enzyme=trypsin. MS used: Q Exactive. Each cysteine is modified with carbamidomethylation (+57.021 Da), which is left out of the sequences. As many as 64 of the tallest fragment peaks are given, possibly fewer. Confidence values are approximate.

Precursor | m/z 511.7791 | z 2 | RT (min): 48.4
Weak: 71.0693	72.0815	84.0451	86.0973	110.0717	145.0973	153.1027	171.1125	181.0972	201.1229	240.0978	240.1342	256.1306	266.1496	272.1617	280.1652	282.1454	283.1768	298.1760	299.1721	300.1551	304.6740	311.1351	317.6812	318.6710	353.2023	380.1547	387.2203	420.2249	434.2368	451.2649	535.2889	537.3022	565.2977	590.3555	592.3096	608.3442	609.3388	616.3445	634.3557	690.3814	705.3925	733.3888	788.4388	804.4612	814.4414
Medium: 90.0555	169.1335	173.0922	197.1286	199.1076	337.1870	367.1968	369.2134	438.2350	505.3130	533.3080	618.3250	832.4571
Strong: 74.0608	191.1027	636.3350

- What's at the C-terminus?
  Residue: alanine (A).

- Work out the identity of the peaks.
  90.06 y1 +A, 191.10 y2 +T, 387.22 y4 +PV, 199.11 b2 +TP, 300.16 b3 +T, 565.30 b6 +PPA, 636.34 b7 +A, 733.39 b8 +P, 832.46 b9 +V, 173.09 y2-H2O, 369.21 y4-H2O, 608.34 y7-H2O, 705.39 y8-H2O, 181.10 b2-H2O, 282.15 b3-H2O, 618.33 b7-H2O, 814.44 b9-H2O, 74.06 a1, 171.11 a2, 272.16 a3, 537.30 a6, 804.46 a9, 169.13 int PV-CO, 197.13 int PV, 201.12 int VT, 240.13 int PAA, 266.15 int PPA, 280.17 int PVT-H2O, 298.18 int PVT, 337.19 int PPAA, 367.20 int TPPA, 434.24 int PPAAP, 533.31 int PPAAPV, 535.29 int PTPPAA, 72.08 V immonium

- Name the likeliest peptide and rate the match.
  TPTPPAAPVTA (confidence 0.98)

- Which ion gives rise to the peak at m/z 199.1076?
  The peak at m/z 199.1076 is the ion b2, which here means the first 2 residues (TP), charge 1+.

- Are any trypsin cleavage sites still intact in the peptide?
  No missed sites.

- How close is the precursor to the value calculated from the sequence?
  The theoretical m/z is 511.7795, which gives an error of -0.7 ppm.